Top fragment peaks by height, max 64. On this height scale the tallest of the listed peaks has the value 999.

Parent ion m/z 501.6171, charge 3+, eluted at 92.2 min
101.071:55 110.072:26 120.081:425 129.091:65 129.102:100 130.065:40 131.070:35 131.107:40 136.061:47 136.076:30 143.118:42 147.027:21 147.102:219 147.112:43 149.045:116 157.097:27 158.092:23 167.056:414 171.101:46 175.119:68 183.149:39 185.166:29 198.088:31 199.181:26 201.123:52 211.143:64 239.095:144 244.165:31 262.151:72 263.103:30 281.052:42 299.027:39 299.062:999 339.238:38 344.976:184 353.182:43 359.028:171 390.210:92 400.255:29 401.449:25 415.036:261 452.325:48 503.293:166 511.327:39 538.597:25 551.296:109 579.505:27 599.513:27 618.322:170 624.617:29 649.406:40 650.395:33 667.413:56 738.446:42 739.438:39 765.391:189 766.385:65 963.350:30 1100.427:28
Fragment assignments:
y1	175.119
y2	262.151
y3	390.210
y4	503.293
y5	618.322
y6	765.391
b3	339.238
b4	452.325
b6	667.413
b7	738.446
y1-NH3	158.092
b6-H2O	649.406
b6-NH3	650.395
Imm-Q	101.071
Imm-F	120.081
Top hit: KPLLQSAFDLQSR 99%
Modified residues: none; Chemical formula: C67H111N19O20; Theoretical neutral mass: 1501.8253 Da; Mass error: +2.8 ppm; Share of listed intensity explained: 28%; Backbone bonds with an ion: 9 of 12; Taxon: Chlamydomonas reinhardtii; Order not fixed by the main ion series: K1-L3, Q5-S6

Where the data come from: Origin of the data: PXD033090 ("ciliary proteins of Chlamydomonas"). Species sampled: Chlamydomonas reinhardtii. The study asks how different transition zone proteins control the protein composition of cilia in Chlamydomonas reinhardtii. Cilia were isolated from wild type and three transition zone mutants (tctn1, cep290, nphp4) and profiled by label-free proteomics. Enzyme used for proteolysis: trypsin. Instrument used: Q Exactive HF. Fragmentation used: HCD.